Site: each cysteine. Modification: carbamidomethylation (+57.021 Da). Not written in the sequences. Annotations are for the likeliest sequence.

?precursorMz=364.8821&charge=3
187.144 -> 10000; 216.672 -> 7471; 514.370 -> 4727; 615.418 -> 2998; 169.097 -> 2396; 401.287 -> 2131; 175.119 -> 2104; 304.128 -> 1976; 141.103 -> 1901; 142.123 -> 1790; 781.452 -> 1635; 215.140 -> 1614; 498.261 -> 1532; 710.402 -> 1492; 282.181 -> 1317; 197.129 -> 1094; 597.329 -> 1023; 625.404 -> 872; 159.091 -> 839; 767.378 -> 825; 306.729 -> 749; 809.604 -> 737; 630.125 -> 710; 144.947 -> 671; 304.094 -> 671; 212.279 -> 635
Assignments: 175.119 y1 +R | 498.261 y3 +WH | 597.329 y4 +V | 710.402 y5 +L | 215.140 b2 +TL | 781.452 b7 | 197.129 b2-H2O | 187.144 a2 | 282.181 int LPA | 159.091 immonium W
Assignment: TLPALVWHR
Estimated confidence: firm, 99%
Mods: none
Chemical formula: C52H81N15O11
Precursor mass error: +0.4 ppm
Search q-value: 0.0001
Organism: Bos taurus
Order not fixed by the main ion series: T1-L2, P3-A4

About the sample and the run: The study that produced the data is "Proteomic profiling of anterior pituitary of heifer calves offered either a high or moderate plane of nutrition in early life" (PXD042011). Source organism: Bos taurus. The sample: material: anterior pituitary; time: 21 weeks of age. Digested with trypsin. For these measurements the instrument was Q Exactive HF and fragmentation was done by HCD.